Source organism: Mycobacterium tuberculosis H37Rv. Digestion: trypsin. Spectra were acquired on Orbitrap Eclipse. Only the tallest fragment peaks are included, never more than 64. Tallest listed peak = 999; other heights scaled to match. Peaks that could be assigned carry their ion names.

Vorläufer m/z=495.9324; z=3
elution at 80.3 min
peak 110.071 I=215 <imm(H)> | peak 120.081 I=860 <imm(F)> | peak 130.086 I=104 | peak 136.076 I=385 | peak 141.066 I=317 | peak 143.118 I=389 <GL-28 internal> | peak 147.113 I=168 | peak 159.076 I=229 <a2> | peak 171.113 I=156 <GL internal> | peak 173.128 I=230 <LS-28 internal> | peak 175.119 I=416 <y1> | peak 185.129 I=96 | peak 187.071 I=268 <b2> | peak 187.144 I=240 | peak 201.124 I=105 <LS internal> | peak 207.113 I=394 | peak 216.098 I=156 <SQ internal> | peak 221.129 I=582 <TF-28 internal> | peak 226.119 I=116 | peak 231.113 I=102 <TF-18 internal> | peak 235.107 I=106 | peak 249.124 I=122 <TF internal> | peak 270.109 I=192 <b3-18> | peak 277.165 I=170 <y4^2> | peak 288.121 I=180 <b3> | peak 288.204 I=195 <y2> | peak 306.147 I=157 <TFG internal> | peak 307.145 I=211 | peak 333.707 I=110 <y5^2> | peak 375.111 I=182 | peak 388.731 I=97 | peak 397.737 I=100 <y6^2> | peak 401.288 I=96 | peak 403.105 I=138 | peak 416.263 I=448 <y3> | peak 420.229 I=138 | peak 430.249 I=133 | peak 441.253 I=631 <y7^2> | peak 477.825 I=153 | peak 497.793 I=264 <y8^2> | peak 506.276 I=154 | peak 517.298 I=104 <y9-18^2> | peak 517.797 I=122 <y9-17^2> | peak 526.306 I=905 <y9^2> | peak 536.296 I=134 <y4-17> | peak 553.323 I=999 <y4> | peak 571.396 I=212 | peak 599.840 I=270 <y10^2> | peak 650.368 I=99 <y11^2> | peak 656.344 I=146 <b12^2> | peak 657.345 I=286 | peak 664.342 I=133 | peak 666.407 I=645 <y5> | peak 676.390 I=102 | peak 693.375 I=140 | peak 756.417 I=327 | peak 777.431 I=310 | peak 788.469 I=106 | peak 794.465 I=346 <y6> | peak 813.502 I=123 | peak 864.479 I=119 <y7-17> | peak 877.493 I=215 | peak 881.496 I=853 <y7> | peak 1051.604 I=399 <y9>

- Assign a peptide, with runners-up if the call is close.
  ADTFGLSQLHQLR, secure

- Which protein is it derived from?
  Transcription-repair-coupling factor (mfd, P9WMQ5), residues 936 to 948.

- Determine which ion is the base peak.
  m/z 553.323 is identified as y4, representing the last 4 residues (HQLR), charge 1+.